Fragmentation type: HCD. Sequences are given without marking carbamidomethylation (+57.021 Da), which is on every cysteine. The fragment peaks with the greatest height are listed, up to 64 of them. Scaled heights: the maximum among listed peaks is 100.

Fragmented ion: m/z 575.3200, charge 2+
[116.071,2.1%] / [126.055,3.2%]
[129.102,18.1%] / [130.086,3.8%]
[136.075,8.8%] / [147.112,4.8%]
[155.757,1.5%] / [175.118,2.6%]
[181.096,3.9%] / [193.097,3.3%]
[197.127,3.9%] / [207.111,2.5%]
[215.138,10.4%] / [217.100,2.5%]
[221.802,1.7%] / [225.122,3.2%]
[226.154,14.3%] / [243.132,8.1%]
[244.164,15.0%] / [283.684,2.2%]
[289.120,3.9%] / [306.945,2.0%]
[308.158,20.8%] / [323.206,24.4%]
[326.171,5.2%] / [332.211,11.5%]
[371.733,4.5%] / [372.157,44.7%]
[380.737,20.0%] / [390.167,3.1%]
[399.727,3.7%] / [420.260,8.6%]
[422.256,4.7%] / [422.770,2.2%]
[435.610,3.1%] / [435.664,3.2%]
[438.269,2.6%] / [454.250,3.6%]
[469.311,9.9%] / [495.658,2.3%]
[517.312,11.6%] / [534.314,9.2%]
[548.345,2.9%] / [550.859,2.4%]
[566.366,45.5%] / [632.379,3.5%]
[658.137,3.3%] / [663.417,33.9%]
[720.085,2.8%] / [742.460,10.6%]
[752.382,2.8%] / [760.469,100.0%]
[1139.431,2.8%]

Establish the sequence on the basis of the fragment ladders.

Precursor record: m/z 575.3200 | charge 2+ | neutral mass 1148.625 Da.

y series from the C-terminal end, starting value H2O + H+ (19.018):
y1 147.112: +128.094 = K
y2 244.164: +97.052 = P
y4 469.311: +225.147 = a gap that could be K + P
y5 566.366: +97.055 = P
y6 663.417: +97.051 = P
y7 760.469: +97.052 = P
MH+ - last y ion: 389.16 = a stretch of undetermined residues

b-ion ladder, read starting at the N-terminus, from a single proton (1.007):
b2 243.132: +242.125 = a gap that could be E + L/I, or K + N
b3 390.167: +147.035 = M(+15.99)

These singly charged ions give only part of the sequence: (242.125 Da)M[Oxidation]PPP(225.147 Da)PK.

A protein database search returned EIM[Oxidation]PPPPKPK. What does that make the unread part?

- EI: calculated 242.127, observed 242.125
- PK: calculated 225.148, observed 225.147
Peptide mass: 1148.626 Da (calculated).

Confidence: almost certain, 99%
What each peak is: 760.47 is y7; 566.37 is y5; 372.16 is b3-18; 663.42 is y6; 323.21 is int. PPK; 380.74 is y7^2; 129.10 is y1-18; 244.16 is y2; 226.15 is y2-18; 517.31 is int. PPPPK; 332.21 is y6^2; 215.14 is a2; 469.31 is y4; 420.26 is int. PPPK; 243.13 is b2; 326.17 is b3-64; 147.11 is y1; 422.26 is y8-64^2; 130.09 is y1-17; 454.25 is y8^2; 225.12 is b2-18; 390.17 is b3; 283.68 is y5^2